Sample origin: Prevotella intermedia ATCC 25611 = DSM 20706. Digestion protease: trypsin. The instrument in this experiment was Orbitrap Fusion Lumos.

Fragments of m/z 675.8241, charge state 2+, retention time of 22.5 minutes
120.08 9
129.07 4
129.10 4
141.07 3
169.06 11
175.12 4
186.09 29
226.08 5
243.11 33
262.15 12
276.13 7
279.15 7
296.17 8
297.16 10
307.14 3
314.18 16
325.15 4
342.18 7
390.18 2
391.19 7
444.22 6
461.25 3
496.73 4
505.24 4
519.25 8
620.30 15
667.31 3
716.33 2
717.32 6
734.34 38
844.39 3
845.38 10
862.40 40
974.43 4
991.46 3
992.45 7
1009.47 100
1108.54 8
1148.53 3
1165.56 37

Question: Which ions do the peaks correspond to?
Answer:
immonium F	120.08
b2-NH3	169.06
y1	175.12
b2	186.09
b3-NH3	226.08
b3	243.11
y2	262.15
internal-FQ	276.13
a4	314.18
b4-NH3	325.15
b4	342.18
internal-FQN	390.18
y3	391.19
y8-NH3++	496.73
y8++	505.24
y4	519.25
y5	620.30
parent-NH3++	667.31
y6-H2O	716.33
y6-NH3	717.32
y6	734.34
y7-H2O	844.39
y7-NH3	845.38
y7	862.40
y8-H2O	991.46
y8-NH3	992.45
y8	1009.47
y9	1108.54
y10-NH3	1148.53
y10	1165.56

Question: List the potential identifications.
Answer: GQGVFQNTQESR (prob. 99%)